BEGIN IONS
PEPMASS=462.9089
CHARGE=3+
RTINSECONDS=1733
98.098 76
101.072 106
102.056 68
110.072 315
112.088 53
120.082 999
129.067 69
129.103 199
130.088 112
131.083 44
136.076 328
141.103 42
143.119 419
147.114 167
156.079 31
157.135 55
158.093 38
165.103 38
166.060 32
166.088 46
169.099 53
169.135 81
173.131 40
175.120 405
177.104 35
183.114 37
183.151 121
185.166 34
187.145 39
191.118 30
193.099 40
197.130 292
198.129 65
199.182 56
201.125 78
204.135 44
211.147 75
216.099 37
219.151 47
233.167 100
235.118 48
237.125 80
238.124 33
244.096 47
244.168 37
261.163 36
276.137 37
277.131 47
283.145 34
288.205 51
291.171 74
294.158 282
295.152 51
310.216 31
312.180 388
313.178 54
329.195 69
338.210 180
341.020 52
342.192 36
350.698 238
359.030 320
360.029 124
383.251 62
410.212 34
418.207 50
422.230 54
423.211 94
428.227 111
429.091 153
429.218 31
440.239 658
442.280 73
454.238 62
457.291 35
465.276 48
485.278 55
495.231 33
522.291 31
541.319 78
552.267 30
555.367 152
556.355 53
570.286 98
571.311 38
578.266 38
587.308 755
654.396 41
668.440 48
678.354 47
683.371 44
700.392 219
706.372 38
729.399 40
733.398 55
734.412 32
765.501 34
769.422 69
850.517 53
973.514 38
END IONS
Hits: {"(+57.02)-INEGFDLLHSGK": 0.70}
Observed mass: 1385.705 Da
Labelled peaks: 102.06 [immonium E], 110.07 [immonium H], 120.08 [immonium F], 129.10 [y1-18], 130.09 [y1-17], 143.12 [a1], 147.11 [y1], 204.14 [y2], 291.17 [y3], 410.21 [y4-18], 428.23 [y4], 654.40 [y6], 769.42 [y7], 973.51 [y9]

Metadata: Sample organism: Homo sapiens. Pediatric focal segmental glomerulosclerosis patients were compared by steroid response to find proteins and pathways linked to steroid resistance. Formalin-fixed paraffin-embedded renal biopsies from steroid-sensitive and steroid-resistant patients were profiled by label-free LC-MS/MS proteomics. FFPE sections deparaffinized (xylene, ethanol series), lysed/reduced/alkylated at 99°C, trypsin digested, C18 desalted; EASY-nLC 1200 C18 75 min gradient on Q Exactive HF-X, DDA, HCD. Recorded for this sample: material: kidney biopsy, formalin-fixed paraffin-embedded; clinical group: focal segmental glomerulosclerosis (children). For digestion, trypsin was used. Method used for fragmentation: HCD.